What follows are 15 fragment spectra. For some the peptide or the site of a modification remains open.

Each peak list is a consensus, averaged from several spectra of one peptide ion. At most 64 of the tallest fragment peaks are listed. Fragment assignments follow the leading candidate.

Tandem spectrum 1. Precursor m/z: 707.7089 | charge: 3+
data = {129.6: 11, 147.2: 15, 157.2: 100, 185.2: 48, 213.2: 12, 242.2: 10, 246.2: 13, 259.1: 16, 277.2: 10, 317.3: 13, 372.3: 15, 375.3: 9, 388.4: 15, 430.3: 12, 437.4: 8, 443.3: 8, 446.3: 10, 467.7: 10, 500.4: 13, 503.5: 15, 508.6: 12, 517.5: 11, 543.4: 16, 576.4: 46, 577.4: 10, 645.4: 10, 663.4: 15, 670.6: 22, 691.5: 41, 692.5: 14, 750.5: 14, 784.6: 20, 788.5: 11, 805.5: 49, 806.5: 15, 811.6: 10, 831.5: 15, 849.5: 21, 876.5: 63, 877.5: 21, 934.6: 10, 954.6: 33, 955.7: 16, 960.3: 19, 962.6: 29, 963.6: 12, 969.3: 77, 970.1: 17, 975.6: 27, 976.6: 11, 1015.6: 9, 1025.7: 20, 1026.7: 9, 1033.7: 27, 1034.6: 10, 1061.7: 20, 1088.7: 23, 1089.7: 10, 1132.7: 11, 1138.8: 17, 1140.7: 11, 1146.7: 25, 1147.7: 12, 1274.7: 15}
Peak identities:
y1 +K	147.2
y2 +V	246.2
y3 +A	317.3
y4 +A	388.4
y6 +GM	576.4
y7 +N[Deamidated]	691.5
y8 +N	805.5
y9 +A	876.5
y10 +V	975.6
y11 +L	1088.7
y13 +SV	1274.7
y16++ +PIH	811.6
y20++	969.3
y21++ +L	1025.7
b2 +AL	185.2
b3 +G	242.2
b6 +GNS	500.4
b10	934.6
b11 +V	1033.7
b11++	517.5
b12 +L	1146.7
b11-H2O	1015.6
b11-H2O++	508.6
a2	157.2
y6 isotope	577.4
y7 isotope	692.5
y8 isotope	806.5
y9 isotope	877.5
y10 isotope	976.6
b11 isotope	1034.6
y11 isotope	1089.7
b12 isotope	1147.7
Proposed sequence: ALGGNSPIHSVLVANN[Deamidated]GMAAVK, probability 98%

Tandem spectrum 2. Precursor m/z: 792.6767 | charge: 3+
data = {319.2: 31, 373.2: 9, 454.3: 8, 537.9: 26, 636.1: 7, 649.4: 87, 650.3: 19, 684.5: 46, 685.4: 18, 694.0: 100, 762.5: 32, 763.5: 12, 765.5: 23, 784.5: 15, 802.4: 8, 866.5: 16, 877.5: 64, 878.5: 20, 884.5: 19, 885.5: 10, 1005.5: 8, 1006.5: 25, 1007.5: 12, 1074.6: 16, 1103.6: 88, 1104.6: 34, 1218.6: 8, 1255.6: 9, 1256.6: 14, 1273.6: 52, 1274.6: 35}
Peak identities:
y3 +GSR	319.2
y6 +SQD	649.4
y7 +I	762.5
y8 +D	877.5
y9 +E	1006.5
y10 +P	1103.6
y11 +D	1218.6
b5	684.5
b7 +VT	884.5
b10 +C[Carbamidomethyl]ND	1273.6
b3-H2O	454.3
b6-H2O	765.5
b7-H2O	866.5
b10-H2O	1255.6
b10-NH3	1256.6
y6 isotope	650.3
b5 isotope	685.4
y7 isotope	763.5
y8 isotope	878.5
b7 isotope	885.5
y9 isotope	1007.5
y10 isotope	1104.6
b10 isotope	1274.6
Proposed sequence: EWRPDVTC[Carbamidomethyl]NDPEDISQDGSR, probability 90%

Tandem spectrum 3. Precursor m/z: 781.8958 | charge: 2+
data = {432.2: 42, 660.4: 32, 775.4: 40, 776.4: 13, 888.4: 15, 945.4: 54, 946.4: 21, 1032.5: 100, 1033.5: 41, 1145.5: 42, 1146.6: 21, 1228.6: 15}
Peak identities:
y4	432.2
y6 +LD	660.4
y7 +D	775.4
y8 +I	888.4
y9 +G	945.4
y10 +S	1032.5
y11 +L	1145.5
y7 isotope	776.4
y9 isotope	946.4
y10 isotope	1033.5
y11 isotope	1146.6
Proposed sequence: AAQM[Oxidation]LSGIDLDSGIR, probability 99%

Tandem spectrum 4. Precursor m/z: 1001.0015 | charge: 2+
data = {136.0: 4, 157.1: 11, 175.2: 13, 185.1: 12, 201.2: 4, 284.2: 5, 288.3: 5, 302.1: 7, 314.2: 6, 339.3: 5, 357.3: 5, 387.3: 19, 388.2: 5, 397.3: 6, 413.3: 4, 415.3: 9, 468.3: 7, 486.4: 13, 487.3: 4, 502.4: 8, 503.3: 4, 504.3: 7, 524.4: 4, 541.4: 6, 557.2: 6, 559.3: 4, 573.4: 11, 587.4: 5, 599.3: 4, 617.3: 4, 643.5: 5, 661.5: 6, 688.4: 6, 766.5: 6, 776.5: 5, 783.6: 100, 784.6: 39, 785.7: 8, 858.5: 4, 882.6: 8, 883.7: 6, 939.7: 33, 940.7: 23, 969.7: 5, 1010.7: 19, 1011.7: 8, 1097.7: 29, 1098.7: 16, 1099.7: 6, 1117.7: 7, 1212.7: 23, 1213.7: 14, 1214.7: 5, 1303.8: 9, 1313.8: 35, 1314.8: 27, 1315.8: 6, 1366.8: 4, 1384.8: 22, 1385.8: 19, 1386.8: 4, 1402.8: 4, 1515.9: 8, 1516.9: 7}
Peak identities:
y1 +R	175.2
y2 +L	288.3
y3 +V	387.3
y4 +D	502.4
y5 +A	573.4
y7 +PL	783.6
y8 +V	882.6
y9 +G	939.7
y10 +A	1010.7
y11 +S	1097.7
y12 +D	1212.7
y13 +T	1313.8
y14 +A	1384.8
y15 +M	1515.9
b2 +AL	185.1
b3 +E	314.2
b5 +GD	486.4
b6 +M	617.3
b7 +A	688.4
y7-NH3	766.5
y14-H2O	1366.8
b5-H2O	468.3
b6-H2O	599.3
y1-H2O or a2	157.1
y3 isotope	388.2
b5 isotope	487.3
y7 isotope	784.6
y9 isotope	940.7
y10 isotope	1011.7
y11 isotope	1098.7
y12 isotope	1213.7
y13 isotope	1314.8
y14 isotope	1385.8
y15 isotope	1516.9
Proposed sequence: ALEGDMATDSAGVPLADVLR, probability 99%

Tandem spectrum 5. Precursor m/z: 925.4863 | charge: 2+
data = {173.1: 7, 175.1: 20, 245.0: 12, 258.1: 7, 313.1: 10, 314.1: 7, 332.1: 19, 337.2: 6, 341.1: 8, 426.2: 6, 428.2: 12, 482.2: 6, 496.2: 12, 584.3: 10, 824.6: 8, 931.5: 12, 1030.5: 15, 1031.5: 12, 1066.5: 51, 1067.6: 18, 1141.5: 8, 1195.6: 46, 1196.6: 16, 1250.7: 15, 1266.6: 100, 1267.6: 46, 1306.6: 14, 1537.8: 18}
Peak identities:
y1 +R	175.1
y10	1066.5
y11 +E	1195.6
y12 +A	1266.6
y15 +DGV	1537.8
b3 +ALQ	313.1
b4 +D	428.2
b6 +GV	584.3
y16-H2O++	824.6
y10 isotope	1067.6
y11 isotope	1196.6
y12 isotope	1267.6
Proposed sequence: ALQDGVAETGVSLAYTVR, probability 90%

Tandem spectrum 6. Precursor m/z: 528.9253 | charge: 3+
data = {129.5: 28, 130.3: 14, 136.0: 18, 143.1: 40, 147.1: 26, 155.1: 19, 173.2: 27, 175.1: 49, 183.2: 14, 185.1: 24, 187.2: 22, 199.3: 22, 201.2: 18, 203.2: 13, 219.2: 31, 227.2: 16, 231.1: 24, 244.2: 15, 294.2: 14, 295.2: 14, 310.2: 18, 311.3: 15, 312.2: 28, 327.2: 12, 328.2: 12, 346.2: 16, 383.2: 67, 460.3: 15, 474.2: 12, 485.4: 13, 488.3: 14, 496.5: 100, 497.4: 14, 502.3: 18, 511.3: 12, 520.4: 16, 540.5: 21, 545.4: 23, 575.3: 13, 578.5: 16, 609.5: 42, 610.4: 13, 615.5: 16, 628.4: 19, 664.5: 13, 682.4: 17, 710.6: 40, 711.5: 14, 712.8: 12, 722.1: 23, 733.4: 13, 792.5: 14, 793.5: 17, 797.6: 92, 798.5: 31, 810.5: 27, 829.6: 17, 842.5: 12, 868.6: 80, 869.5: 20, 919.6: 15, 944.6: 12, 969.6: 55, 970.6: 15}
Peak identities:
y1 +R	175.1
y2 +H	312.2
y3 +A	383.2
y4 +I	496.5
y5 +I	609.5
y6 +T	710.6
y7 +S	797.6
y8 +A	868.6
y9 +T	969.6
y9++	485.4
y12++ +DDQ	664.5
y13++ +D	722.1
b2 +AA	143.1
b5 +DDD	488.3
b11++	545.4
y2-H2O	294.2
y4 isotope	497.4
y5 isotope	610.4
y6 isotope	711.5
y7 isotope	798.5
y8 isotope	869.5
y9 isotope	970.6
Proposed sequence: AADDDQTASTIIAHR, probability 99%

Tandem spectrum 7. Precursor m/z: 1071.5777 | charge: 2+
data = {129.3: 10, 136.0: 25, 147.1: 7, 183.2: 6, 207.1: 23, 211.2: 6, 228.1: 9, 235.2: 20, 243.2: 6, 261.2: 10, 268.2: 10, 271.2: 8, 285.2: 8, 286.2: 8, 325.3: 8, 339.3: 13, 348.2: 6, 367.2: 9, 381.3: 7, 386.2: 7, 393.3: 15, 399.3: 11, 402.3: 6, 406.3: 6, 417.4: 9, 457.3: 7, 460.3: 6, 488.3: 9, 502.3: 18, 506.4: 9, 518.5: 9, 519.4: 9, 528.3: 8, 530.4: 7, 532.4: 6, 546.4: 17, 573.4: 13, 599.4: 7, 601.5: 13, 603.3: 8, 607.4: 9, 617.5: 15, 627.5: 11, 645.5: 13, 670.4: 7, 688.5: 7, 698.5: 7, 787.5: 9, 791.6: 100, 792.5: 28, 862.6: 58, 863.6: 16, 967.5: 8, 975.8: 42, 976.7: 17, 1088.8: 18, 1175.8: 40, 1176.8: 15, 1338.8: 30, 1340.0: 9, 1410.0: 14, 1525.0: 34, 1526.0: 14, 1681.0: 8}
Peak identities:
y1 +K	147.1
y3 +FV	393.3
y4 +L	506.4
y5 +T	607.4
y7 +PS	791.6
y8 +A	862.6
y9 +L	975.8
y10 +I	1088.8
y11 +S	1175.8
y12 +Y	1338.8
y13 +A	1410.0
y14 +D	1525.0
y16 +GV	1681.0
b2 +AY	235.2
b3 +L	348.2
b5 +NG	519.4
b9	967.5
b5-NH3	502.3
b6-NH3	601.5
b8-NH3	787.5
a2	207.1
y7 isotope	792.5
y8 isotope	863.6
y9 isotope	976.7
y11 isotope	1176.8
y12 isotope	1340.0
y14 isotope	1526.0
Proposed sequence: AYLNGVDAYSILAPSTLFVK, probability 99%

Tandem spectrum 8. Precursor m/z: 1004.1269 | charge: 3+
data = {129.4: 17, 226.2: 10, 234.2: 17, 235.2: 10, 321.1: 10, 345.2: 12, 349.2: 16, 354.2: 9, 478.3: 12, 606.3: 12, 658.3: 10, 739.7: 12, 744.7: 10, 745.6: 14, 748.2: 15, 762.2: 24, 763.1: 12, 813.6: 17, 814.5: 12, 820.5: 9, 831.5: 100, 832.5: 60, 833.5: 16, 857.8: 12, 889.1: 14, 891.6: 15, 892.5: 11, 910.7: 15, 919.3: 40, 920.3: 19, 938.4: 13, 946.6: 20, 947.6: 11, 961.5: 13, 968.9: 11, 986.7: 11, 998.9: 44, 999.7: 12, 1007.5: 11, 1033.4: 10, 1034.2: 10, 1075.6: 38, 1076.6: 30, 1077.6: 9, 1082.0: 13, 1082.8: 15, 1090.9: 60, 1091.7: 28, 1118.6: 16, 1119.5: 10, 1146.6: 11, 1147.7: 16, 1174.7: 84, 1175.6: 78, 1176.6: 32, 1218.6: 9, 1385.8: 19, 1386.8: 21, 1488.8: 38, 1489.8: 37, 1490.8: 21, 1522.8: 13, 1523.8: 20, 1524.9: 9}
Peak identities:
y2 +SK	234.2
y4 +DE	478.3
y5 +Q	606.3
y7 +PQ	831.5
y8 +D	946.6
y10 +GD	1118.6
y14	1488.8
y15++ +H	813.6
y17++ +PN	919.3
y18++ +V	968.9
y26+++	961.5
b6	820.5
b7 +A	891.6
b9 +LA	1075.6
b10 +V	1174.7
b12 +PN	1385.8
b13 +H	1522.8
b13++	762.2
b19++	1033.4
b20++ +D	1090.9
y3-H2O	345.2
a10	1146.6
y7 isotope	832.5
y8 isotope	947.6
b9 isotope	1076.6
y10 isotope	1119.5
b10 isotope	1175.6
y14 isotope	1489.8
Proposed sequence: ERFEEEALAVPNHPSSVGDDPQQDESK, probability 90%

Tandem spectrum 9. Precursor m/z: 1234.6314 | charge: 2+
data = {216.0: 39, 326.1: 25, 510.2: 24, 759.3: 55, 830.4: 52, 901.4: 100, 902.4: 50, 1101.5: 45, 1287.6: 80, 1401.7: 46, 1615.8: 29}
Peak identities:
y7	759.3
y8 +A	830.4
y9 +A	901.4
y11 +TV	1101.5
y13 +DA	1287.6
y9 isotope	902.4
Proposed sequence: DLSQPVDVTLLDATVAAFYGTGSK, probability 60%

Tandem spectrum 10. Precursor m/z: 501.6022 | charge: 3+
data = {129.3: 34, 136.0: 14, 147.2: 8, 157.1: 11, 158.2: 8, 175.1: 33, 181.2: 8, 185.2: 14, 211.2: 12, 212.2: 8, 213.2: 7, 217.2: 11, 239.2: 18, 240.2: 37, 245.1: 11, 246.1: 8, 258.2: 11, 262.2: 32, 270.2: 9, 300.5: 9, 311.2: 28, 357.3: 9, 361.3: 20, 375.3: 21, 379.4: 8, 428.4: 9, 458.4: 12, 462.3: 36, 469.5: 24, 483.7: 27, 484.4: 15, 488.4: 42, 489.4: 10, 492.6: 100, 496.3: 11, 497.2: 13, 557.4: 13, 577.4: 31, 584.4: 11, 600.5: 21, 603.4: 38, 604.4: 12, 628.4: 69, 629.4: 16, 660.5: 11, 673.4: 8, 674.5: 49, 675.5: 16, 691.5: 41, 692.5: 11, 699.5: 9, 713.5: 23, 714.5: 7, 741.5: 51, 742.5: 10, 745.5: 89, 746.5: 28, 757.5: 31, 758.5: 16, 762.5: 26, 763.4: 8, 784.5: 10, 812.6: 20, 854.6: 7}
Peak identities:
y1 +R	175.1
y2 +S	262.2
y3 +V	361.3
y3++	181.2
y4 +T	462.3
y5 +D	577.4
y6 +N	691.5
y7 +A	762.5
b2 +AI	185.2
b5 +RDT	557.4
b6 +A	628.4
b7 +L	741.5
b8 +A	812.6
y6-H2O	673.4
a4	428.4
a6	600.5
b6 isotope	629.4
y6 isotope	692.5
b7 isotope	742.5
y7 isotope	763.4
Proposed sequence: AIRDTALANDTVSR, probability 99%

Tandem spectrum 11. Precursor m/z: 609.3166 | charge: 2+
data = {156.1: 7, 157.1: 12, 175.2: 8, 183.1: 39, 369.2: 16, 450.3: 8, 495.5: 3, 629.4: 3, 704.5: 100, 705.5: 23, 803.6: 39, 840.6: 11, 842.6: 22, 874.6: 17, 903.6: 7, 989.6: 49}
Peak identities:
y6	704.5
y7 +V	803.6
y8 +A	874.6
y9 +D	989.6
y9++	495.5
y6 isotope	705.5
Proposed sequence: EVDAVVEESIK, probability 90%

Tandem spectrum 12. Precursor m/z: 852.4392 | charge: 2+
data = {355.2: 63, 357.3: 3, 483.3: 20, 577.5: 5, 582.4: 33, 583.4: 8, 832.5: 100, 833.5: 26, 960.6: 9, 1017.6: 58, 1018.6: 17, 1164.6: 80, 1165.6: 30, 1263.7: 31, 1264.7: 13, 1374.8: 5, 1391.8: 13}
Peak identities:
y5	577.5
y8 +PAS	832.5
y9 +Q	960.6
y10 +G	1017.6
y11 +F	1164.6
y12 +V	1263.7
y13 +Q	1391.8
y13-NH3	1374.8
y8 isotope	833.5
y10 isotope	1018.6
y11 isotope	1165.6
y12 isotope	1264.7
Proposed sequence: AAGLQVFGQPASTDVSR, probability 90%

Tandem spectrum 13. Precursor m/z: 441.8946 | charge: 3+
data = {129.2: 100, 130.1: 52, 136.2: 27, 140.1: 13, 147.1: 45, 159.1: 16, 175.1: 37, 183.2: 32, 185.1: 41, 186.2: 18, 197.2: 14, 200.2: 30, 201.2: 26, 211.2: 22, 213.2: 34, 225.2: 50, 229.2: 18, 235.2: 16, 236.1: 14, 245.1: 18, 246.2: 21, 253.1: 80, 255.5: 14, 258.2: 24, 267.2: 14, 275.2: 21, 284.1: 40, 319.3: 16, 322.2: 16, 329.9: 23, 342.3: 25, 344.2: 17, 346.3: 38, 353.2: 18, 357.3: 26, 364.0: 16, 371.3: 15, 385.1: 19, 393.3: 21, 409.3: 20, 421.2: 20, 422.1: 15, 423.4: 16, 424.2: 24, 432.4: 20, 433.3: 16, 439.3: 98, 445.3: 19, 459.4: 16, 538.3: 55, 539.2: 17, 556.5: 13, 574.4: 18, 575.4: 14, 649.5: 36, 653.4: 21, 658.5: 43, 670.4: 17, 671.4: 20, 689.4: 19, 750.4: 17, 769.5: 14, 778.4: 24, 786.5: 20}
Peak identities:
y1 +K	147.1
y2 +K	275.2
y3 +A	346.3
y4 +V	445.3
y5 +E	574.4
y6 +D	689.4
y7 +P	786.5
b2 +DH	253.1
b3 +W	439.3
b4 +V	538.3
b6 +PD	750.4
y1-H2O	129.2
b3-H2O	421.2
a2	225.2
Imm-W	159.1
b4 isotope	539.2
Proposed sequence: DHWVPDEVAKK, probability 99%

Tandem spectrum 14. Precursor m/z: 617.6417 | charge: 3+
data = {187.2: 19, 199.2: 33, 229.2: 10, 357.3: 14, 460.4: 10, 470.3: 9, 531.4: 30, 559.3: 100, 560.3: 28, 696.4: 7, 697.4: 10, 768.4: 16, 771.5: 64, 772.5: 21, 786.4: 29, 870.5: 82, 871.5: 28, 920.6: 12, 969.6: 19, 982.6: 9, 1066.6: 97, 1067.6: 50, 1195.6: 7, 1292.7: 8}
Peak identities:
y6	771.5
y7 +V	870.5
y8 +V	969.6
y9 +P	1066.6
y11 +PE	1292.7
b5	559.3
b7-NH3 or y13-H2O++	768.4
b5 isotope	560.3
y6 isotope	772.5
y7 isotope	871.5
y9 isotope	1067.6
Proposed sequence: APEFNPEPVVDIQMHK, probability 90%

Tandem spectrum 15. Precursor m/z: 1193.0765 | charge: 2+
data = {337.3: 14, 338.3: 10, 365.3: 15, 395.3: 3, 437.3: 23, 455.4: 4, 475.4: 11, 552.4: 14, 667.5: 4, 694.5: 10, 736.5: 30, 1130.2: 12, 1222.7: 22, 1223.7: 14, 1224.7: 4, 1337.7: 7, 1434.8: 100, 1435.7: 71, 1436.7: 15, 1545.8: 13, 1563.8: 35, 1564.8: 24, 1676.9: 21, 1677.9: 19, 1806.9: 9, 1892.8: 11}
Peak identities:
y2 +YR	338.3
y3 +V	437.3
y4 +D	552.4
y6 +AI	736.5
y10	1222.7
y11 +D	1337.7
y12 +P	1434.8
y13 +E	1563.8
y14 +I	1676.9
y16 +SE	1892.8
y13-H2O	1545.8
b6-H2O	475.4
y10 isotope	1223.7
y12 isotope	1435.7
y13 isotope	1564.8
y14 isotope	1677.9
Proposed sequence: AGPGPLSEIEPDLEEDAIDVYR, probability 90%

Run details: Organism(s): Zea mays. Peptide fragmentation: HCD. The fragment scans are low resolution (about ±0.5 m/z).